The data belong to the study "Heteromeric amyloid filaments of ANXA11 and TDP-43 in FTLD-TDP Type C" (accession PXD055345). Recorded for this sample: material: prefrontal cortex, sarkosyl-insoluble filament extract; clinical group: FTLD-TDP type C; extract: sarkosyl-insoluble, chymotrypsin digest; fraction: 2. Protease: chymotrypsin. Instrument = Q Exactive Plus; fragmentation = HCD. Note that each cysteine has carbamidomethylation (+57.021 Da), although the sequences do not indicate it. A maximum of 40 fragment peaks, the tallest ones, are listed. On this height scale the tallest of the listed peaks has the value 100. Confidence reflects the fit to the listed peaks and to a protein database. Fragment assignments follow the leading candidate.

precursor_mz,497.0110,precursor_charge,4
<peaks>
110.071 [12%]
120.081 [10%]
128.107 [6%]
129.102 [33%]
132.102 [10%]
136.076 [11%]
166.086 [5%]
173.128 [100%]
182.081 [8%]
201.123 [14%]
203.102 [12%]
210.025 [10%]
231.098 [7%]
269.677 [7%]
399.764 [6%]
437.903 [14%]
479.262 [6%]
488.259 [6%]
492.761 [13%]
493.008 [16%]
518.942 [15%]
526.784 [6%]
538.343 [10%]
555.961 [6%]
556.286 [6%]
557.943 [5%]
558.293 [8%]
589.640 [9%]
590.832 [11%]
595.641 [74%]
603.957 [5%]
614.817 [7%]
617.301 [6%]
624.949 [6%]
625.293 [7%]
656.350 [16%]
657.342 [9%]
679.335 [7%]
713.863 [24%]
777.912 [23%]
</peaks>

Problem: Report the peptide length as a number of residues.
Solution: 16 residues in total.

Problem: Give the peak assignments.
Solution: 132.102: y1 +L, 538.343: y4 +LRH, 269.677: y4^2, 526.784: y8^2, 590.832: y9^2 +K, 656.350: y10^2 +M, 437.903: y10^3, 713.863: y11^2 +D, 777.912: y12^2 +K, 518.942: y12^3, 595.641: y14^3 +TE, 201.123: b2 +SI, 173.128: a2, 203.102: TE-CO internal, 231.098: TE internal, 110.071: Imm-H

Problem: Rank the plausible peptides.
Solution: SITEKDMKNREDLRHL
How sure: 99%